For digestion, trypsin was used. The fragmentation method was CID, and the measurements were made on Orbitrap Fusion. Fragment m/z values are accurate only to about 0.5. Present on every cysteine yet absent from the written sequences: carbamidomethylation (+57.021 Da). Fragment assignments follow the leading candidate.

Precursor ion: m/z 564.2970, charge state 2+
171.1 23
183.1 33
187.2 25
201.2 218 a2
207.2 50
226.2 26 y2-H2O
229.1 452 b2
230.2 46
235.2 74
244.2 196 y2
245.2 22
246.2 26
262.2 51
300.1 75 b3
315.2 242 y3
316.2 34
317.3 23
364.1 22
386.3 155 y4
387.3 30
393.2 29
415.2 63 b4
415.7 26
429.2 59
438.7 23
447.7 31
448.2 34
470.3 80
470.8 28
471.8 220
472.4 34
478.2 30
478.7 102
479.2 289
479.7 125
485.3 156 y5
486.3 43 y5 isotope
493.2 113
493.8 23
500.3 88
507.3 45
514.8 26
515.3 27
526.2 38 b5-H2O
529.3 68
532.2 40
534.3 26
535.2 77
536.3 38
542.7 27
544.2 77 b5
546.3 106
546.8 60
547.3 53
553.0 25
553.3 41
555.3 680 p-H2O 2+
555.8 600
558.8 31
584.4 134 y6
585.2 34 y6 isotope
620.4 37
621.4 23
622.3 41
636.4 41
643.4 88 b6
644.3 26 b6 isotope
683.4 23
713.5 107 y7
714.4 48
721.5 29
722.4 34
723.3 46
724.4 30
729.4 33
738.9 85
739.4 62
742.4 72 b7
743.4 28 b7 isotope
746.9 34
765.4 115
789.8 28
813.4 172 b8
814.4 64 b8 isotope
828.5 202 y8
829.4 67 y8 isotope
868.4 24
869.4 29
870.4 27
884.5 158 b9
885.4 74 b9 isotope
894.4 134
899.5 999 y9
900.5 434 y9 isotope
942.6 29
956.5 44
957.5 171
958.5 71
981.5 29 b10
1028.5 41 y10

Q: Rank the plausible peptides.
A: {"VEADEVVAAPK": "confident, 99%"}

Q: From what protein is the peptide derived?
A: Bile salt export pump (AB1Y20_022868, A0AB34JDX3), residues 745 to 755.